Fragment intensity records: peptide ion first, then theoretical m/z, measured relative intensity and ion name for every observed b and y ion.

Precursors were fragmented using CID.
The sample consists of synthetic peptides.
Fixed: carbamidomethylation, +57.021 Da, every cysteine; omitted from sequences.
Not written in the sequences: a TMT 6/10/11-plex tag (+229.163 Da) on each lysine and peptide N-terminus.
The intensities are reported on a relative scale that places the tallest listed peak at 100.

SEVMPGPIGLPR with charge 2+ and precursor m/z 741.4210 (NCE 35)
(806.488 100) = y8, (676.354 88) = b4,
(709.436 52) = y7, (545.313 47) = b3,
(446.245 45) = b2, (937.529 42) = y9,
(1036.597 31) = y10, (830.428 18) = b6,
(1210.670 15) = b10, (1097.586 13) = b9,
(1165.640 13) = y11, (652.414 10) = y6,
(1040.565 10) = b8, (317.202 8) = b1,
(403.748 7) = y8 2+, (1307.723 7) = b11,
(442.277 6) = y4, (272.172 5) = y2,
(773.406 4) = b5, (385.256 2) = y3,
(555.361 2) = y5, (583.324 1) = y11 2+,
(927.481 1) = b7

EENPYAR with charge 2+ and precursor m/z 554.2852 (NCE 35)
(602.298 100) = b3, (506.272 51) = y4,
(488.255 50) = b2, (933.452 46) = b6,
(620.315 45) = y5, (862.414 40) = b5,
(749.358 25) = y6, (359.213 21) = b1,
(175.119 20) = y1, (409.219 7) = y3,
(699.351 5) = b4, (246.156 3) = y2,
(375.182 2) = y6 2+, (253.640 1) = y4 2+

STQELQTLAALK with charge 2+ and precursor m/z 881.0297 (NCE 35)
(631.434 100) = y4, (675.351 95) = b4,
(1201.663 89) = b9, (1272.700 81) = b10,
(1086.708 78) = y8, (845.566 77) = y6,
(916.494 77) = b6, (973.624 73) = y7,
(560.397 72) = y3, (376.276 70) = y1,
(788.435 63) = b5, (1130.625 62) = b8,
(1017.541 53) = b7, (744.518 49) = y5,
(489.360 48) = y2, (1385.784 47) = b11,
(1215.751 31) = y9, (546.308 23) = b3,
(1444.857 21) = y11, (1343.810 20) = y10,
(418.250 11) = b2, (317.202 10) = b1,
(487.316 2) = y7 2+

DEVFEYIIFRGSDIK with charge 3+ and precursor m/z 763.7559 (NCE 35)
(900.954 100) = b13 2+, (489.360 41) = y2,
(849.419 16) = b5, (720.377 15) = b4,
(748.440 14) = y5, (908.514 12) = y13 2+,
(973.035 12) = y14 2+, (720.924 11) = y10 2+,
(1012.482 10) = b6, (376.276 7) = y1,
(474.240 7) = b2, (858.980 7) = y12 2+,
(1125.567 7) = b7, (573.308 6) = b3,
(345.197 5) = b1, (771.414 3) = b10 2+,
(957.496 3) = b14 2+, (1238.651 3) = b8,
(604.387 2) = y3, (691.419 2) = y4,
(785.446 2) = y11 2+, (526.309 1) = y7 2+,
(582.851 1) = y8 2+, (799.924 1) = b11 2+,
(843.440 1) = b12 2+, (904.541 1) = y6,
(1051.610 1) = y7